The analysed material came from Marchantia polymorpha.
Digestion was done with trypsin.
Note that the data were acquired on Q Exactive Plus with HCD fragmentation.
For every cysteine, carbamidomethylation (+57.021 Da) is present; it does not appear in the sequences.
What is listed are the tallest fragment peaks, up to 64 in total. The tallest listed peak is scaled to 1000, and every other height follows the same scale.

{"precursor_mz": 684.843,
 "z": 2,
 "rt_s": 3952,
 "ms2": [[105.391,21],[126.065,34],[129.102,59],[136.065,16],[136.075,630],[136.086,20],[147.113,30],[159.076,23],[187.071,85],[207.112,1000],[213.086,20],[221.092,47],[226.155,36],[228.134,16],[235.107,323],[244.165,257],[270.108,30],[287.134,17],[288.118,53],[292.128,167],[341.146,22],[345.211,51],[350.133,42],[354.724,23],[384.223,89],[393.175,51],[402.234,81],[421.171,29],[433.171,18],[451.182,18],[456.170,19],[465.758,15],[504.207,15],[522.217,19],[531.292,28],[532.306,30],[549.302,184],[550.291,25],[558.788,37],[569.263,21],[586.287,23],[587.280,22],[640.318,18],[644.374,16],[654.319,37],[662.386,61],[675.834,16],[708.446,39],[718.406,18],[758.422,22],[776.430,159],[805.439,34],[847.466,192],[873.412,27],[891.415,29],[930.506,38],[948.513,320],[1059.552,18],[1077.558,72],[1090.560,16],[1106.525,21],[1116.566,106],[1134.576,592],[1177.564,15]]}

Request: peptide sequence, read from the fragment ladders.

Precursor at m/z 684.843 and 2+, hence neutral mass 1367.671 Da.

y series, read from the C-terminus, beginning at water plus a proton (19.018):
y1 147.113: +128.095 = K
y2 244.165: +97.052 = P
y3 345.211: +101.046 = T
y4 402.234: +57.023 = G
y5 549.302: +147.068 = F
y6 662.386: +113.084 = L/I
y7 776.430: +114.044 = N
y8 847.466: +71.036 = A
y9 948.513: +101.047 = T
y10 1077.558: +129.045 = E
y11 1134.576: +57.018 = G
From the end of the y ladder to the whole peptide (MH+): 234.10 = a gap that may be A + Y, or F + S, or H + P (this step gives no order)

Starting from a proton (1.007), the b series reads from the N-terminus:
b2 235.107: +234.100 = a gap that may be A + Y, or F + S, or H + P (this step gives no order)
b3 292.128: +57.021 = G
b4 421.171: +129.043 = E
b5 522.217: +101.046 = T

Together the steps give [234.100]GETANLFGTPK, with each open stretch written as its mass. Mass does not tell L from I, so L stands for either.

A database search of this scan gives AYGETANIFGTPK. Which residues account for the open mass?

Gap 234.100 -> AY (234.100)
Total: 1367.672 Da calculated, 1367.671 Da from the precursor.

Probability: 99%
Interpreted peaks: y1+ at 147.113, y2+ at 244.165, y3+ at 345.211, y4+ at 402.234, y5+ at 549.302, y6+ at 662.386, y7+ at 776.430, y8+ at 847.466, y9+ at 948.513, y10+ at 1077.558, y11+ at 1134.576, b2+ at 235.107, b3+ at 292.128, b4+ at 421.171, b5+ at 522.217, y1-H2O+ at 129.102, y2-H2O+ at 226.155, y4-H2O+ at 384.223, y5-H2O+ at 531.292, y6-H2O+ at 644.374, y7-H2O+ at 758.422, y9-H2O+ at 930.506, y9-H2O++ at 465.758, y10-H2O+ at 1059.552, y11-H2O+ at 1116.566, y11-H2O++ at 558.788, y12-H2O++ at 640.318, b5-H2O+ at 504.207, a2+ at 207.112, a4+ at 393.175, precursor-H2O++ at 675.834, internal GT at 159.076, internal GE at 187.071, internal YG at 221.092, internal NI at 228.134, internal GET-H2O at 270.108, internal TAN at 287.134, internal GET at 288.118, internal YGE at 350.133, internal YGET at 451.182, imm(Y) at 136.075